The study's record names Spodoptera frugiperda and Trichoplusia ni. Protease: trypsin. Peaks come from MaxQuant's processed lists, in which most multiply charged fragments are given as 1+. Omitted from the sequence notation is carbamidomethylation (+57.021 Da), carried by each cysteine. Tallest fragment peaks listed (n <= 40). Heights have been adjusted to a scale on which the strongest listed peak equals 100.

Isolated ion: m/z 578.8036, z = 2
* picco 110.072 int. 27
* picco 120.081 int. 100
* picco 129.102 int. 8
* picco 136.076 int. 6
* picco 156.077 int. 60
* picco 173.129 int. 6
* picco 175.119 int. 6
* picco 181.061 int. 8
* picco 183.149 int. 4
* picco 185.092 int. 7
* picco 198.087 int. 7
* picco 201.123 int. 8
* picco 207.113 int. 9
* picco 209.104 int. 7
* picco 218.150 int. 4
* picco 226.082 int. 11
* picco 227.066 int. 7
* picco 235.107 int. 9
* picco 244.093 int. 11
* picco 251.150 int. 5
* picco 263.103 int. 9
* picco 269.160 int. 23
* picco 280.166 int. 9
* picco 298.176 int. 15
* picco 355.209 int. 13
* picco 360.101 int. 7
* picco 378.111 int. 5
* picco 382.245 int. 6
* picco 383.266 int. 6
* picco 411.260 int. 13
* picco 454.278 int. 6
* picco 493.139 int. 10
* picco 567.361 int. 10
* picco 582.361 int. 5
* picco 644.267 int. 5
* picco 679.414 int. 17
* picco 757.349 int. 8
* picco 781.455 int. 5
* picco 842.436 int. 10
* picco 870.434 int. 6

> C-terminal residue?
Residue: histidine (H).

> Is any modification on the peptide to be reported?
None.

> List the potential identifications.
1. QDFSPSIILH (prob. 0.99)

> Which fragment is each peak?
156.077 = y1 | 269.160 = y2 | 382.245 = y3 | 582.361 = y5 | 679.414 = y6 | 244.093 = b2 | 251.150 = y2-H2O | 226.082 = b2-H2O | 227.066 = b2-NH3 | 644.267 = b6-H2O | 757.349 = b7-H2O | 870.434 = b8-H2O | 173.129 = int. SI-CO | 185.092 = int. SP | 201.123 = int. SI | 207.113 = int. FS-CO | 235.107 = int. FS | 263.103 = int. DF | 280.166 = int. PSI-H2O | 298.176 = int. PSI | 411.260 = int. PSII | 110.072 = imm H | 120.081 = imm F

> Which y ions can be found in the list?
y1, y2, y3, y5 and y6.

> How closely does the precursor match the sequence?
The expected m/z is 578.8035, making the error +0.2 ppm.